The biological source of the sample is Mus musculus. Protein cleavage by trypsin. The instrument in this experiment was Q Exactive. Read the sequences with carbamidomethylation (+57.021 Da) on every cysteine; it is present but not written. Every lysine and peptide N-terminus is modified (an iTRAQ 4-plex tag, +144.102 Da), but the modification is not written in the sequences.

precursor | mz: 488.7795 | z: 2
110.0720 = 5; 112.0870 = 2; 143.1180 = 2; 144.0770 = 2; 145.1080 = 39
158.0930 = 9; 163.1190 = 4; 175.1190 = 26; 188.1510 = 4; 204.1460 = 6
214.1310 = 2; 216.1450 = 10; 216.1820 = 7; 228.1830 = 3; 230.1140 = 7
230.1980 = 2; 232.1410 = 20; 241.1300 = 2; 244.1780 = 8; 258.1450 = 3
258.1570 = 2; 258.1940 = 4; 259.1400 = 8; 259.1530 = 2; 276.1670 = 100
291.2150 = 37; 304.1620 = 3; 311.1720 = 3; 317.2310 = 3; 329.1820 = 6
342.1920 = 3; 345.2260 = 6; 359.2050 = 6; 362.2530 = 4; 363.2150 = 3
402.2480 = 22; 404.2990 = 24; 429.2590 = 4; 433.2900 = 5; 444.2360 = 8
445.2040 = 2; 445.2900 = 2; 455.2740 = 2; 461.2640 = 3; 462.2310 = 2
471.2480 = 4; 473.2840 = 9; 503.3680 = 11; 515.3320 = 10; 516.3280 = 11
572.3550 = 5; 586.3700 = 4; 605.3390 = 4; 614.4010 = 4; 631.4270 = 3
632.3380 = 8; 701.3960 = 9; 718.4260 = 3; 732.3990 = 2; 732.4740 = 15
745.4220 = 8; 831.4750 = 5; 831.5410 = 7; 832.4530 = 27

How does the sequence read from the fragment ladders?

With m/z 488.7795 and charge 2+, the precursor has a neutral mass of 975.544 Da.

The y ions, taken from the C-terminus, build up from water plus a proton (19.018):
y1 175.1190: +156.1012 = R
y2 276.1670: +101.0480 = T
y ion 462.2310: +186.0640 = a gap that could be W, or A + D, or E + G
y ion 632.3380: +170.1070 = a gap that could be A + V, or G + L/I
y ion 745.4220: +113.0840 = L/I
Delta (MH+ - last y): 231.13 = S with the terminal +144.10

Stepping through the b ions from the N-terminus, beginning from a proton (1.007):
b1 232.1410: +231.1337 = S with the terminal +144.10
b2 345.2260: +113.0850 = L/I
b3 402.2480: +57.0220 = G
b4 515.3320: +113.0840 = L/I
b5 586.3700: +71.0380 = A
b6 701.3960: +115.0260 = D
Delta (MH+ - H2O - last b): 257.15 = a gap that could be R + T

Record: peptide SLGIADTR, matched; mass 975.547 Da, calculated. Telling L from I takes more than these masses.

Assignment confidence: 0.99
Matched peaks:
112.0870 → immonium R-NH3
145.1080 → tag ion
158.0930 → y1-NH3
175.1190 → y1
204.1460 → a1
232.1410 → b1
258.1570 → y2-H2O
259.1400 → y2-NH3
276.1670 → y2
317.2310 → a2
345.2260 → b2
402.2480 → b3
445.2040 → y4-NH3
462.2310 → y4
515.3320 → b4
586.3700 → b5
632.3380 → y6
701.3960 → b6
745.4220 → y7